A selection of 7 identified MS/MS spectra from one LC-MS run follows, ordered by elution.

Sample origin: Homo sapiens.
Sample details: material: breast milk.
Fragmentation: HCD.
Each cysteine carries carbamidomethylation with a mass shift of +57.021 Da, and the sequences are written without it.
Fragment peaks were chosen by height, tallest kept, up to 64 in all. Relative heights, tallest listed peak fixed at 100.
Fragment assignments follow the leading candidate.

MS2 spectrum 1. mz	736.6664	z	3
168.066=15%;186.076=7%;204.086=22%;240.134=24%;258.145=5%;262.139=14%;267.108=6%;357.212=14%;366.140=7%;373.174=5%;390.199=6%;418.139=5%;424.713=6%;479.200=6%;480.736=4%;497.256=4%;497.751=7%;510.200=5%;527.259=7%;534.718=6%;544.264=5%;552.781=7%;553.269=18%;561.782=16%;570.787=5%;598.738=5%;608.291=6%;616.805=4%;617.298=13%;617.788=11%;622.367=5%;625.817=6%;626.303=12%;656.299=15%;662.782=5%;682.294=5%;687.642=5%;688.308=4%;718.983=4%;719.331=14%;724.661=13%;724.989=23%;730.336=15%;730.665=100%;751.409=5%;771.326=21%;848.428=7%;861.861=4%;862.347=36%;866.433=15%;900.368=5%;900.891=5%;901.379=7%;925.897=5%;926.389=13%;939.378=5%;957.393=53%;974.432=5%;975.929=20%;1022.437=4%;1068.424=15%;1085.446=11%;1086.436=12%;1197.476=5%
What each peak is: 240.134 (b2-H2O); 258.145 (b2); 262.139 (y2); 267.108 (HE internal); 357.212 (b3); 373.174 (y3-NH3); 390.199 (y3); 424.713 (b7-H2O++); 479.200 (y8++); 497.751 (b8++); 527.259 (y4); 534.718 (y9-H2O++); 552.781 (b9-H2O++); 553.269 (b9-NH3++); 561.782 (b9++); 598.738 (y10-H2O++); 617.298 (b10-H2O++); 617.788 (b10-NH3++); 622.367 (b5); 626.303 (b10++); 656.299 (y5); 662.782 (y11-H2O++); 719.331 (b12++); 730.665 (prec-H2O+++); 751.409 (b6); 771.326 (y6); 848.428 (b7-H2O); 862.347 (y14++); 866.433 (b7); 900.368 (y7); 900.891 (b15-H2O++); 901.379 (b15-NH3++); 926.389 (y15++); 939.378 (y8-H2O); 957.393 (y8); 975.929 (y16++); 1022.437 (b17-H2O++); 1068.424 (y9-H2O); 1086.436 (y9); 1197.476 (y10-NH3)
Proposed peptide: EKVKHEDQQQ[+0.9840]GEDEHQDK, probability 90% / EKVKHEDQQ[+0.9840]QGEDEHQDK, probability 5%
The peaks do not settle the modification site.
PTMs: deamidation on Q10
Formula: C89H138N28O38
Calculated monoisotopic mass: 2206.9727 Da
Protein's organism: Homo sapiens

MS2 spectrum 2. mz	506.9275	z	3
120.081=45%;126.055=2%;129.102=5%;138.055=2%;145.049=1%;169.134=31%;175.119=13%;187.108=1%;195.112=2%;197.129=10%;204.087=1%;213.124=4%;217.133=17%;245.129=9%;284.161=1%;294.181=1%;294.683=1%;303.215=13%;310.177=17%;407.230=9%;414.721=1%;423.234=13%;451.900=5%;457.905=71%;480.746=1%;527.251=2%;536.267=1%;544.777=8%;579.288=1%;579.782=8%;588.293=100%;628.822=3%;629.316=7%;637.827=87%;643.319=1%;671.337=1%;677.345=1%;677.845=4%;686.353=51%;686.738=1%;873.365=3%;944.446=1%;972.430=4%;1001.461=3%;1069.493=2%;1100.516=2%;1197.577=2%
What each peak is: 120.081 (imm(F)); 169.134 (PV-CO internal); 175.119 (y1); 187.108 (VS internal); 197.129 (PV internal); 217.133 (a2); 245.129 (b2); 284.161 (PVS internal); 294.683 (y4++); 303.215 (y2); 414.721 (y6-NH3++); 423.234 (y6++); 457.905 (y11+++); 480.746 (y7++); 536.267 (y8-NH3++); 544.777 (y8++); 579.288 (y9-H2O++); 579.782 (y9-NH3++); 588.293 (y9++); 628.822 (y10-H2O++); 629.316 (y10-NH3++); 637.827 (y10++); 677.345 (y11-H2O++); 677.845 (y11-NH3++); 686.353 (y11++)
Proposed peptide: FPVSQDQEREKR, probability 99%
PTMs: none
Formula: C64H103N21O22
Calculated monoisotopic mass: 1517.7587 Da
Protein's organism: Homo sapiens

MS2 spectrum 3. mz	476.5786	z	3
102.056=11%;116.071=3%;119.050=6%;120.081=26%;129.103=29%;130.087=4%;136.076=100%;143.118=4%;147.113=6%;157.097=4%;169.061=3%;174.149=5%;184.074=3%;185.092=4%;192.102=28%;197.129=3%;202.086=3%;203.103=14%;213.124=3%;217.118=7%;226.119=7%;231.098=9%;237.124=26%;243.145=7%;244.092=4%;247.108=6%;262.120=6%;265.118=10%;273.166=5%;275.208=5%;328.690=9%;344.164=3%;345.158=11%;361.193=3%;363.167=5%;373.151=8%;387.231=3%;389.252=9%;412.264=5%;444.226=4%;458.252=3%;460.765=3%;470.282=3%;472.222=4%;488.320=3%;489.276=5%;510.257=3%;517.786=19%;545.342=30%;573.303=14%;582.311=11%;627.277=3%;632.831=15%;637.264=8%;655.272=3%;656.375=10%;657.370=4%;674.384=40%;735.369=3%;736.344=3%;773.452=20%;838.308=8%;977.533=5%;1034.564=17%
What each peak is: 102.056 (imm(E)); 120.081 (imm(F)); 129.103 (y1-H2O); 130.087 (y1-NH3); 136.076 (imm(Y)); 147.113 (y1); 157.097 (GV internal); 203.103 (TE-CO internal); 231.098 (TE internal); 237.124 (a2); 243.145 (NK internal); 244.092 (EGG internal); 247.108 (b2-H2O); 262.120 (GGF internal); 265.118 (b2); 275.208 (y2); 328.690 (y6-H2O++); 387.231 (y7++); 389.252 (y3); 460.765 (y8++); 488.320 (y4); 489.276 (y9++); 517.786 (y10++); 545.342 (y5); 573.303 (y11-H2O++); 582.311 (y11++); 627.277 (a6); 632.831 (y12++); 637.264 (b6-H2O); 655.272 (b6); 656.375 (y6-H2O); 674.384 (y6); 773.452 (y7); 1034.564 (y10)
Proposed peptide: YTEGGFVEGVNKK, probability 99%
PTMs: none
Formula: C64H98N16O21
Calculated monoisotopic mass: 1426.7092 Da
Protein's organism: Homo sapiens

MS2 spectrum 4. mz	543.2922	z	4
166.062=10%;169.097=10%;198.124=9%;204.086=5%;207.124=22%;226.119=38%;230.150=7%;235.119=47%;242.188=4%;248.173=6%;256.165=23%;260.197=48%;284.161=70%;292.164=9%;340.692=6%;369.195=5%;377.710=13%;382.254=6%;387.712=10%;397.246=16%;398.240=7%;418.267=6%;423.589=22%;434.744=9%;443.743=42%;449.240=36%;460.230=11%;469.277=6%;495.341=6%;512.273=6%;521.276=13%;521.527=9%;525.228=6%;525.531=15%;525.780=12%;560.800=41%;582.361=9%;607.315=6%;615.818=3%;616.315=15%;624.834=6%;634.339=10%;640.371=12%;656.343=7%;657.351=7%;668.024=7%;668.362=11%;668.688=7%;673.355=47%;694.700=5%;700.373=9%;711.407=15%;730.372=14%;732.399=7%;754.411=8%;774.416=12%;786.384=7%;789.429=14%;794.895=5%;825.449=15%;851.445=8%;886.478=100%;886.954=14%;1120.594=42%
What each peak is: 169.097 (b2); 198.124 (PQ-CO internal); 207.124 (PH-CO internal); 226.119 (PQ internal); 230.150 (TK internal); 235.119 (PH internal); 242.188 (y2-H2O); 260.197 (y2); 398.240 (b4); 418.267 (y4); 443.743 (y8++); 449.240 (y12+++); 460.230 (PQPH internal); 469.277 (b5); 512.273 (y9++); 525.531 (y19++++); 525.780 (b10++); 560.800 (y10++); 582.361 (b6); 615.818 (y11-H2O++); 616.315 (y11-NH3++); 624.834 (y11++); 634.339 (y17+++); 640.371 (PTKALE internal); 668.024 (y18+++); 668.362 (y18+++ iso1); 673.355 (y12++); 700.373 (y19+++); 711.407 (b7); 730.372 (y13++); 732.399 (y6); 786.384 (y14-NH3++); 789.429 (y7); 794.895 (y14++); 825.449 (b8); 851.445 (y15++); 886.478 (y8); 886.954 (y16++); 1120.594 (y10)
Proposed peptide: APTKALENPQPHPGWQGTLK, probability 99%
PTMs: none
Formula: C98H152N28O28
Calculated monoisotopic mass: 2169.1331 Da
Protein's organism: Homo sapiens

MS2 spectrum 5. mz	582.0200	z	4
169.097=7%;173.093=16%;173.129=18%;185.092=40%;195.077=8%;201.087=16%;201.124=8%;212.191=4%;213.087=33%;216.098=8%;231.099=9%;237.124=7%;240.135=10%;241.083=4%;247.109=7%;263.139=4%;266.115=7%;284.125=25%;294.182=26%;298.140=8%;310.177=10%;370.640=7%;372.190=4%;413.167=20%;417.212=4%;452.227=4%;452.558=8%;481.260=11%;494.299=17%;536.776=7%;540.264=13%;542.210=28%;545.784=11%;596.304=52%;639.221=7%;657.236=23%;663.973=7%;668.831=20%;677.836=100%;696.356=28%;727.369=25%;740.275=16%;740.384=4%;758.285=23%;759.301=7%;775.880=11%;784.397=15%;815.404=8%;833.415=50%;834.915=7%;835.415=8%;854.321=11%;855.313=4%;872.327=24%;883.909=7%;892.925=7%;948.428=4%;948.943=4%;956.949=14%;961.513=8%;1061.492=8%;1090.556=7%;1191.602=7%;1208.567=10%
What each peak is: 169.097 (PA internal); 173.093 (AE-CO internal); 173.129 (SL-CO internal); 185.092 (a2); 195.077 (b2-H2O); 201.087 (AE internal); 201.124 (SL internal); 213.087 (b2); 216.098 (TN internal); 231.099 (TE internal); 263.139 (VY internal); 266.115 (b3-H2O); 284.125 (b3); 294.182 (y2); 298.140 (PAE internal); 413.167 (b4); 417.212 (y7++); 452.227 (y11+++); 481.260 (y8++); 494.299 (y4); 536.776 (y9-H2O++); 542.210 (b5); 545.784 (y9++); 596.304 (y10++); 639.221 (b6-H2O); 657.236 (b6); 668.831 (y11-H2O++); 677.836 (y11++); 696.356 (y6); 727.369 (y12++); 740.275 (b7-H2O); 758.285 (b7); 775.880 (y13-NH3++); 784.397 (y13++); 815.404 (y7-H2O); 833.415 (y7); 834.915 (y14++); 835.415 (y14++ iso1); 854.321 (b8-H2O); 872.327 (b8); 883.909 (y15-NH3++); 948.428 (y16-NH3++); 956.949 (y16++); 961.513 (y8); 1090.556 (y9); 1191.602 (y10)
Proposed peptide: DPAEEDTNVYTEKHSDSLFK, probability 95%
PTMs: none
Formula: C100H149N25O39
Calculated monoisotopic mass: 2324.0445 Da
Protein's organism: Homo sapiens

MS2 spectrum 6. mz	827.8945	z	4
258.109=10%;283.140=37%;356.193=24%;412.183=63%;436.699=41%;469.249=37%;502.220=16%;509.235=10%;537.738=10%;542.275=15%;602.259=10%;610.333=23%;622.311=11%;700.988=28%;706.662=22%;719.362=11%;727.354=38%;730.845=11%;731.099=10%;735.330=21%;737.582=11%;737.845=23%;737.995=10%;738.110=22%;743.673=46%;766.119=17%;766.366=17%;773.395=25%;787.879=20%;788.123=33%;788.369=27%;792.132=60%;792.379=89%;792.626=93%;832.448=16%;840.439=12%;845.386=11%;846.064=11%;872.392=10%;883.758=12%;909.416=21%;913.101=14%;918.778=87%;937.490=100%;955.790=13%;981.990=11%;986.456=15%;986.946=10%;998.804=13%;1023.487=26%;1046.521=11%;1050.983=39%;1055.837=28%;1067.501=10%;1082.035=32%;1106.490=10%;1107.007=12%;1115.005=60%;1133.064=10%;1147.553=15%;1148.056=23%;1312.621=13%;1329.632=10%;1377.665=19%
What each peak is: 283.140 (PGQ internal); 356.193 (y3); 412.183 (PGQE internal); 469.249 (y8++); 509.235 (PGQEP internal); 542.275 (y4); 719.362 (PLGQWH internal); 727.354 (y6); 792.132 (y27++++); 792.379 (y27++++ iso1); 792.626 (y27++++ iso2); 840.439 (y7); 918.778 (y23+++); 937.490 (y8); 981.990 (y16++); 1023.487 (y26+++); 1046.521 (y17++); 1055.837 (y27+++); 1082.035 (y18++); 1147.553 (y19++); 1148.056 (y19++ iso1); 1377.665 (y23++)
Proposed peptide: AAPGQEPPEHMAELQRNEQEQPLGQWHLS as its M+1 isotope, probability 85% / AAPGQ[+0.9840]EPPEHMAELQRNEQEQPLGQWHLS, probability 5%
A deamidated peptide is hard to tell from a heavier isotope of the unmodified one.
PTMs: none
Formula: C142H215N43O47S
Calculated monoisotopic mass: 3306.5476 Da
Protein's organism: Homo sapiens

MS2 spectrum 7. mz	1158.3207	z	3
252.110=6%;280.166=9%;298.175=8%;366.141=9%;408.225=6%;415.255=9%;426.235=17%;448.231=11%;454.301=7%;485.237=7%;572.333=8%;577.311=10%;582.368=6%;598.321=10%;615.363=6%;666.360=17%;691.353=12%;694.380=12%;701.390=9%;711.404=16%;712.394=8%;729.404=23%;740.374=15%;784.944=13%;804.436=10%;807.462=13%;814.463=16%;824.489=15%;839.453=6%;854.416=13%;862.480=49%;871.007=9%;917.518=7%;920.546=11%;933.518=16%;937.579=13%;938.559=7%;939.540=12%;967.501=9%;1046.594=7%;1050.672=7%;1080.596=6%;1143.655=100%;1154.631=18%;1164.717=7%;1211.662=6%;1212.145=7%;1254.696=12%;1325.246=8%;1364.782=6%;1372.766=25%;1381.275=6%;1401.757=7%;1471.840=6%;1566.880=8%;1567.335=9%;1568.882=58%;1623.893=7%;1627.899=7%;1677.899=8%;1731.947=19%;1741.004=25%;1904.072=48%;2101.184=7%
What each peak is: 252.110 (HN internal); 280.166 (PVT-H2O internal); 298.175 (PVT internal); 415.255 (y4); 426.235 (LNPT internal); 448.231 (PVHN internal); 454.301 (b4); 485.237 (LNQE internal); 572.333 (y11++); 577.311 (PTHQI internal); 582.368 (b5); 615.363 (PLAPVH internal); 666.360 (y6); 694.380 (b6-NH3); 711.404 (b6); 740.374 (PTHQIY internal); 784.944 (y15++); 807.462 (b7-NH3); 814.463 (b14++); 824.489 (b7); 862.480 (y8); 871.007 (b15++); 920.546 (b8-NH3); 933.518 (y9); 937.579 (b8); 1046.594 (y10); 1050.672 (b9); 1143.655 (y11); 1154.631 (y21++); 1164.717 (b10); 1211.662 (y22++); 1254.696 (y12-NH3); 1372.766 (y13); 1381.275 (y25++); 1471.840 (y14); 1568.882 (y15); 1627.899 (b14); 1731.947 (y16); 1741.004 (b15); 1904.072 (b16)
Proposed peptide: LLLNQELLLNPTHQIYPVTQPLAPVHNPISV as its M+1 isotope, probability 90%
PTMs: none
Formula: C161H259N41O44
Calculated monoisotopic mass: 3470.9290 Da
Protein's organism: Homo sapiens